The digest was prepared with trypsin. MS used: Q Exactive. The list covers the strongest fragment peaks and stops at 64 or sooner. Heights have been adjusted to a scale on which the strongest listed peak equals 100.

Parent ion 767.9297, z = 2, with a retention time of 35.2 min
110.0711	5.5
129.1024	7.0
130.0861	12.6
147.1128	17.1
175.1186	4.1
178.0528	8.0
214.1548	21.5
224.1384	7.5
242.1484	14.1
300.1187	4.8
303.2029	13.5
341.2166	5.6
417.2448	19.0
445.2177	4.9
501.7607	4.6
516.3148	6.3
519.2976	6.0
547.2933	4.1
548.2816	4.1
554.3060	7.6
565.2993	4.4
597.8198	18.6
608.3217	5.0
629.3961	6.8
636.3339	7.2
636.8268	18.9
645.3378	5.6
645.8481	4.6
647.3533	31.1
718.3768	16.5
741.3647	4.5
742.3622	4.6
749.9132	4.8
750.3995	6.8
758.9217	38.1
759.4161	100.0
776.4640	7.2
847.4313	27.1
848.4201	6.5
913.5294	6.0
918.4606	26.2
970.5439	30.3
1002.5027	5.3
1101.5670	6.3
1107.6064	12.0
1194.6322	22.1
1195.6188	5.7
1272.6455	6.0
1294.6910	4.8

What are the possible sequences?
QLVSHGHFLVNGVK
Confidence: 99%

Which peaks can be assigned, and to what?
110.0711  immonium H
129.1024  y1-H2O
130.0861  y1-NH3
147.1128  y1
214.1548  a2
224.1384  b2-H2O
242.1484  b2
303.2029  y3
341.2166  b3
417.2448  y4
445.2177  b8-NH3(2+)
501.7607  b9-NH3(2+)
516.3148  y5
547.2933  b5-H2O
548.2816  b5-NH3
554.3060  y10(2+)
565.2993  b5
597.8198  y11(2+)
608.3217  b11-NH3(2+)
629.3961  y6
636.3339  b12-H2O(2+)
636.8268  b12-NH3(2+)
645.3378  b12(2+)
647.3533  y12(2+)
742.3622  b7-NH3
758.9217  p-H2O(2+)
759.4161  p-NH3(2+)
776.4640  y7
913.5294  y8
970.5439  y9
1002.5027  b9-NH3
1101.5670  b10-NH3
1107.6064  y10
1194.6322  y11
1272.6455  b12-NH3

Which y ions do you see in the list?
y1, y3, y4, y5, y6, y7, y8, y9, y10, y11 and y12.

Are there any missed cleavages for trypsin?
Zero.

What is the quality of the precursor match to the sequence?
Against the calculated m/z of 767.9281, the error is +2.1 ppm.

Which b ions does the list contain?
b2, b3, b5 and b12.